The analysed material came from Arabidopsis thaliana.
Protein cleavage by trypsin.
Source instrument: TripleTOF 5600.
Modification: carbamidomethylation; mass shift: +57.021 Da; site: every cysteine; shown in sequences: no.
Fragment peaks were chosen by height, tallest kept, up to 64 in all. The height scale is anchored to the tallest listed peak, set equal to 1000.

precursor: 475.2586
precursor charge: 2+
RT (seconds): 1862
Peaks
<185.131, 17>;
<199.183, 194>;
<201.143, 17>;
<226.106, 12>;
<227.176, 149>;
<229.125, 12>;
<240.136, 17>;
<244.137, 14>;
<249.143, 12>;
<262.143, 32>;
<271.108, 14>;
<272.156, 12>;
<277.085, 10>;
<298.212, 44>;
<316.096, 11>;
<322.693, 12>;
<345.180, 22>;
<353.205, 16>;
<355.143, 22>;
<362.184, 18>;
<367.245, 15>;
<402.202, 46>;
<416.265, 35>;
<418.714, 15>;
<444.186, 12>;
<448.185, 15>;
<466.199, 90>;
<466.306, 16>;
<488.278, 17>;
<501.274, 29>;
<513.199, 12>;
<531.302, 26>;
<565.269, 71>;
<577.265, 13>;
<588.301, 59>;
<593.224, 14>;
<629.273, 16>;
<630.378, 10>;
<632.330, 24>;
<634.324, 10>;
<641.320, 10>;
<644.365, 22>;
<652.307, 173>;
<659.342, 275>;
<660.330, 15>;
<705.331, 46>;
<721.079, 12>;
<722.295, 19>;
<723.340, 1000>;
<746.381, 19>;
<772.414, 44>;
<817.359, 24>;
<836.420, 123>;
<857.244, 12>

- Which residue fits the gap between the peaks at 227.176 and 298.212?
  Delta = 71.036; match: alanine (A) (residue mass 71.037).

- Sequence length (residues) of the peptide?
  The peptide has 9 residues.

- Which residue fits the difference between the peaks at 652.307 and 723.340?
  The gap comes to 71.033. The residue that fits is alanine (A), residue mass 71.037.

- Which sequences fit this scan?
  IIASVGM[Oxidation]DK (99%)

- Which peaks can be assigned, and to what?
  262.143 -> y2, 466.199 -> y4, 565.269 -> y5, 652.307 -> y6, 723.340 -> y7, 836.420 -> y8, 418.714 -> y8^2, 227.176 -> b2, 298.212 -> b3, 345.180 -> y3-CH4SO, 402.202 -> y4-CH4SO, 448.185 -> y4-H2O, 501.274 -> y5-CH4SO, 588.301 -> y6-CH4SO, 659.342 -> y7-CH4SO, 705.331 -> y7-H2O, 466.306 -> b5-H2O, 199.183 -> a2, 185.131 -> IA internal

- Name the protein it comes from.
  Protein NEDD1 (NEDD1, B3H5K9), residues 237 to 245 (other genes whose proteins hold it: 3).